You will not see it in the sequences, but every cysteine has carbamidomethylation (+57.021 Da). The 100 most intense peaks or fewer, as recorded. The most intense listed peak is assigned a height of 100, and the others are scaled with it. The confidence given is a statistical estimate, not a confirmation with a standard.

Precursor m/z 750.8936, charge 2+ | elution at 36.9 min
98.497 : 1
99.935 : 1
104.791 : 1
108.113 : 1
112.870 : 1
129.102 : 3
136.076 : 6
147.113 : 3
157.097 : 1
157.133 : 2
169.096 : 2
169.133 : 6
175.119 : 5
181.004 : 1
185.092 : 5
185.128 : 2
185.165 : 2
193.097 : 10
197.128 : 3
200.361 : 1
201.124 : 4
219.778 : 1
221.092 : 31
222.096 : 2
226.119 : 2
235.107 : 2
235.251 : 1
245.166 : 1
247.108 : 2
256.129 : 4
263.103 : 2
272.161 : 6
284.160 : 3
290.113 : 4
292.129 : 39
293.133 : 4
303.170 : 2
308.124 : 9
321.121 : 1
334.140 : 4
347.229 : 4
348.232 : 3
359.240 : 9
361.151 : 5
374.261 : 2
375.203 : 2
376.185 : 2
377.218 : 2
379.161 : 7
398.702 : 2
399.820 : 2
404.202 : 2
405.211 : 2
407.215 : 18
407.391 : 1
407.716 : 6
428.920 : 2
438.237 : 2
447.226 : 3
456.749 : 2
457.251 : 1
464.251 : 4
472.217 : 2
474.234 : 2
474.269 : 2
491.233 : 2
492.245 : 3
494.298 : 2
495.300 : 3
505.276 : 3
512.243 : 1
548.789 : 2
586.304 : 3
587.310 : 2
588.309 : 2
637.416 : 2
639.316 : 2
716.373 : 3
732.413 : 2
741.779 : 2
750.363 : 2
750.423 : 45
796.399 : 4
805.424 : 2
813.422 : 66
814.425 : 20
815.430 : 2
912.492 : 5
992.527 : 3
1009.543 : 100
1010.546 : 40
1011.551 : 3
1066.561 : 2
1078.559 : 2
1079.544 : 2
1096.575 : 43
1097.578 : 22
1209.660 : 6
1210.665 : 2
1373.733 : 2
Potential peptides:
1. GYALSPVPQNDALR, probability 99%
Chemical formula: C66H105N19O21
Theoretical neutral mass: 1499.7732 Da
Bonds covered: 10 of 13
From protein: tRNA dimethylallyltransferase (miaA, A0A2M8TL56)
Position in protein: 113-126
Protein's organism: Prevotella intermedia
Order not shown by the fragments: G1-Y2, Q9-N10, A12-L13
What each peak is:
ion	m/z
Imm-Y	136.076
internal SP-CO	157.097
internal AL-CO	157.133
internal PV-CO	169.133
y1	175.119
internal SP	185.092
internal AL	185.128
a2	193.097
internal PV	197.128
internal LS	201.124
b2	221.092
b2 13C	222.096
internal PQ	226.119
internal YA	235.107
internal ALS	272.161
internal SPV	284.160
b3	292.129
b3 13C	293.133
y3	359.240
a4	377.218
y7-NH3(2+)	398.702
b4	405.211
y7(2+)	407.215
y7(2+) 13C	407.716
y8(2+)	456.749
y8(2+) 13C	457.251
a5	464.251
b5-H2O	474.234
y4	474.269
b5	492.245
y9(2+)	505.276
y10(2+)	548.789
y6	716.373
y7-NH3	796.399
y7	813.422
y7 13C	814.425
y7 13C2	815.430
y8	912.492
y9	1009.543
y9 13C	1010.546
y9 13C2	1011.551
y10-H2O	1078.559
y10-NH3	1079.544
y10	1096.575
y10 13C	1097.578
y11	1209.660
y11 13C	1210.665

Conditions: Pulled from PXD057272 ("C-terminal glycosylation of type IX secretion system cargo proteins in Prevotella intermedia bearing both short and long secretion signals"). Source species: Prevotella intermedia ATCC 25611 = DSM 20706. The study characterises C-terminal glycosylation and signal cleavage of type IX secretion system cargo proteins in Prevotella intermedia, which carry short or long C-terminal signal domains. Membrane and outer membrane vesicle fractions were partially deglycosylated, separated by SDS-PAGE into gel segments and analysed by LC-MS/MS; culture fluid proteins below 10 kDa were analysed to locate cleavage sites. Sample conditions: strain: ATCC 25611; medium: brain-heart infusion and tryptic soy broth with hemin, vitamin K and cysteine; time: 24 h growth. Digestion was done with trypsin. Spectra were acquired on Orbitrap Fusion Lumos.